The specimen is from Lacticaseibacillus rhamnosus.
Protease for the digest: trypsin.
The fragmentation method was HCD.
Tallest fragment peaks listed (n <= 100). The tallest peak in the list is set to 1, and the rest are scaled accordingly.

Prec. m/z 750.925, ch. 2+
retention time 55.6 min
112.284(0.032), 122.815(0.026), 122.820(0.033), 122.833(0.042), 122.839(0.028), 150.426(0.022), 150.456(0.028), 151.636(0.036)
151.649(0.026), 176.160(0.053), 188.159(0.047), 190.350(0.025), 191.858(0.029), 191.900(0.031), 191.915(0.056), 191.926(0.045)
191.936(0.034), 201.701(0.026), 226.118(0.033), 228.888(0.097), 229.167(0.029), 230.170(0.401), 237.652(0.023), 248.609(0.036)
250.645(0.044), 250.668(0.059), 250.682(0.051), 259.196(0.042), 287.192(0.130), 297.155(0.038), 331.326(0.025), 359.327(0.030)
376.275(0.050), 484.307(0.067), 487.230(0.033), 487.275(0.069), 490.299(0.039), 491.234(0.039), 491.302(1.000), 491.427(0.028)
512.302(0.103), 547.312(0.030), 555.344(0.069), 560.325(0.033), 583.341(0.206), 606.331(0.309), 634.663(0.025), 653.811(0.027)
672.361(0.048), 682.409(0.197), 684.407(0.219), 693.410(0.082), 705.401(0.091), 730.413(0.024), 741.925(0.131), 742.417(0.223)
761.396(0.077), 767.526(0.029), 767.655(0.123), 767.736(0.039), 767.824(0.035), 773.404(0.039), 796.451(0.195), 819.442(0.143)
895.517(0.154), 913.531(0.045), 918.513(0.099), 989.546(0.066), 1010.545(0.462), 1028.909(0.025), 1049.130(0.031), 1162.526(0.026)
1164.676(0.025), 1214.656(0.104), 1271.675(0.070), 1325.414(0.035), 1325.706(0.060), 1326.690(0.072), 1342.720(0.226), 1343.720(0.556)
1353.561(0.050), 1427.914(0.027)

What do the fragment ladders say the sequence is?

Precursor record: m/z 750.925 | charge 2+ | neutral mass 1499.835 Da.

We read the y series from the C-terminus, starting from water plus a proton (19.018):
y2 491.302: +472.284 = a gap consistent with D + K(+229.16)
y3 606.331: +115.029 = possibly D
y4 705.401: +99.070 = V
y5 819.442: +114.041 = N
y6 918.513: +99.071 = V
y7 989.546: +71.033 = A
y9 1214.656: +225.110 = a gap consistent with P + Q
The last y ion falls 286.19 short of MH+, which corresponds to G with the terminal +229.16

b series, N-terminal residue first, counted from a proton (1.007):
b1 287.192: +286.185 = G with the terminal +229.16
b3 512.302: +225.110 = a gap consistent with P + Q
b4 583.341: +71.039 = A
b5 682.409: +99.068 = V
b6 796.451: +114.042 = N
b7 895.517: +99.066 = V
b8 1010.545: +115.028 = possibly D
From: last b ion; to: whole peptide (MH+ - H2O); difference: 472.29 = a gap consistent with D + K(+229.16)

Partial sequence: (tmt)-G[gap 225.110]AVNV[gap 115.028][gap 472.284].

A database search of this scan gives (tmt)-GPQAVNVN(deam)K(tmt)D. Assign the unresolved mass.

PQ accounts for the 225.110 gap (calc. 225.111).
N(deam) accounts for the 115.028 gap (calc. 115.027).
K(tmt)D accounts for the 472.284 gap (calc. 472.285).
Whole peptide: calculated 1499.835 Da, measured 1499.835.

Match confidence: 0.99
Fragment ions: 491.302 = y2 | 1010.545 = b8 | 230.170 = cleaved tag | 606.331 = y3 | 742.417 = p-17^2 | 684.407 = b9^2 | 583.341 = b4 | 682.409 = b5 | 796.451 = b6 | 895.517 = b7 | 819.442 = y5 | 741.925 = p-18^2 | 287.192 = b1 | 1214.656 = y9 | 512.302 = b3 | 918.513 = y6 | 705.401 = y4 | 555.344 = a4 | 484.307 = a3 | 989.546 = y7 | 259.196 = a1 | 297.155 = internal PQA | 226.118 = internal PQ